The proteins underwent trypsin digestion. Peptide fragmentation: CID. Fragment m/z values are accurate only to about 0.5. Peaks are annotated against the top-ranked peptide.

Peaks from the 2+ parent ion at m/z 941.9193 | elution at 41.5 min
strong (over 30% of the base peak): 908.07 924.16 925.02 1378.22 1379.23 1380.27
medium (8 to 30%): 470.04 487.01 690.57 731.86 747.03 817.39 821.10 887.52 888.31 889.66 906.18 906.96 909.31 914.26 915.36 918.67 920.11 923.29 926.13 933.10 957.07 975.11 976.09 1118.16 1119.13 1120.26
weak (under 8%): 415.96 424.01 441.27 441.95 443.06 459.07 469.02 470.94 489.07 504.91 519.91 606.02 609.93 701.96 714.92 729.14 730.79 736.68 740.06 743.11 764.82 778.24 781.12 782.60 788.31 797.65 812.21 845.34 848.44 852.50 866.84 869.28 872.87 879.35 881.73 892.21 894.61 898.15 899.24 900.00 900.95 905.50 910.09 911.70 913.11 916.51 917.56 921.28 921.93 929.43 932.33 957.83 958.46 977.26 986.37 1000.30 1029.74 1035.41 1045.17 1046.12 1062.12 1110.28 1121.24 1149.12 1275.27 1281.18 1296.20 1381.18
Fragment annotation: {"609.93": "y5", "821.10": "y7 +PN", "908.07": "y8 +S", "1118.16": "y10 +PI", "1378.22": "y12 +PY", "504.91": "b5", "975.11": "b9", "1062.12": "b10 +S", "487.01": "b5-H2O", "747.03": "b7-H2O", "957.07": "b9-H2O", "976.09": "b9 M+1", "1119.13": "y10 M+1", "1379.23": "y12 M+1"}
Peptide: C(cam)GTSVPYPISPNTDC(cam)SK (prob. 90%)
Mass error: +0.2 ppm
Matched intensity: 34%
Bond coverage: 5 of 16
Observed mass: 1881.824 Da
Stretches of unproven order: C1-V5, P6-Y7, P8-I9, P11-N12, T13-K17